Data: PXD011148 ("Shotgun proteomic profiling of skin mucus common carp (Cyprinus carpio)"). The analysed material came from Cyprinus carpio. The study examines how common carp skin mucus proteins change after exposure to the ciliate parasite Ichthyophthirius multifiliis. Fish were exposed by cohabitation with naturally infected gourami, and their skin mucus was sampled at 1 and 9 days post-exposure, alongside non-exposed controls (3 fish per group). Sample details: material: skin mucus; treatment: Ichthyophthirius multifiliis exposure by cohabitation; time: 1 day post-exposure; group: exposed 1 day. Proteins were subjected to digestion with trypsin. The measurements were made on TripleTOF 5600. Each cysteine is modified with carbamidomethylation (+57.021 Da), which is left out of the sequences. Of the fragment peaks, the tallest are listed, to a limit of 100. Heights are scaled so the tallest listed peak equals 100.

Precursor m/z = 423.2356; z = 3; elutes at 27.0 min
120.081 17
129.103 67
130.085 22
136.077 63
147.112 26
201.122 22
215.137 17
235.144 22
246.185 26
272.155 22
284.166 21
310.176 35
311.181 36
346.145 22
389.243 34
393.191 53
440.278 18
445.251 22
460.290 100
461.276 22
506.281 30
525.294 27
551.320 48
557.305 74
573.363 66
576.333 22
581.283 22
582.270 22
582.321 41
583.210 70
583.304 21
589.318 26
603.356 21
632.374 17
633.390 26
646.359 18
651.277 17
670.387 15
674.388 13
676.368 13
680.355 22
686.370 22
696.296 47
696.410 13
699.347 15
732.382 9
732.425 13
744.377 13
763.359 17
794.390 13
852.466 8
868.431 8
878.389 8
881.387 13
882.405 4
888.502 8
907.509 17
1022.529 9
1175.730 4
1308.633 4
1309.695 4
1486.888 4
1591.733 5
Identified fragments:
y1: 147.112
y2: 246.185
y5: 589.318
y6: 686.370
y10^2: 557.305
b5: 525.294
b6: 582.321
b8: 794.390
b10: 1022.529
y1-H2O: 129.103
y1-NH3: 130.085
b9-H2O^2: 445.251
Peptide: GPKLEGPDLDVK
Confidence: high, 99%
Molecular formula: C56H94N14O19
Calculated mass: 1266.6820 Da
Error: +2.4 ppm
Matched intensity: 24%
Cleavages seen: 7 of 11